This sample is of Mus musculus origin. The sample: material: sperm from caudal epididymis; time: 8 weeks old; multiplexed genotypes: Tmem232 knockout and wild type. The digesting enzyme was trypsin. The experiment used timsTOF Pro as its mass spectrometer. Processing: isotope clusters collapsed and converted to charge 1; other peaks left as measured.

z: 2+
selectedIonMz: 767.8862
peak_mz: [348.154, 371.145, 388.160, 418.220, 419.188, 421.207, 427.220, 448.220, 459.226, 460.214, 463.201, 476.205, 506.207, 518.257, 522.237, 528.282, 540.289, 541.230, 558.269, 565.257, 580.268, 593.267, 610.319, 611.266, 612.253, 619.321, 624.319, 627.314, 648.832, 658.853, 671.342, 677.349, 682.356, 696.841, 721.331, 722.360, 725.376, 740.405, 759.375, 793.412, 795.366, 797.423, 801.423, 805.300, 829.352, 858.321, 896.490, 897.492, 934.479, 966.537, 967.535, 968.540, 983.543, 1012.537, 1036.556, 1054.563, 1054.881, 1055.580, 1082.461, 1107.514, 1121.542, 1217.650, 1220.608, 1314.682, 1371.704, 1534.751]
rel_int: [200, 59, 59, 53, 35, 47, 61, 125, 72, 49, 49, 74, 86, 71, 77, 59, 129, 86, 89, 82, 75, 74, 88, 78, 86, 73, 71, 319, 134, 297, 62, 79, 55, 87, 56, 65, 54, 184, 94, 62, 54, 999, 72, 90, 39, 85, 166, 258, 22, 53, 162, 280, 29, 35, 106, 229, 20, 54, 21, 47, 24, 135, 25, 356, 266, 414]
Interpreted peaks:
540.29: y4
627.31: y5
740.41: y6
797.42: y7
896.49: y8
967.54: y9
1054.56: y10
1314.68: y12
1371.70: y13
795.37: b8
1036.56: y10-18
648.83: y12-18(2+)
677.35: y13-18(2+)
463.20: b4-18
759.38: precursor-17(2+)
348.15: internal PYS
421.21: internal YSAV
518.26: internal PYSAV
Candidates, best first:
* YGPYSAVGLSVEHR, 99%
Modifications: none
Share of listed intensity explained: 47%
Bonds covered: 9 of 13
Source protein: UPF0728 protein C10orf53 homolog (Q3KNL4)
Location: 11-24
Species: Mus musculus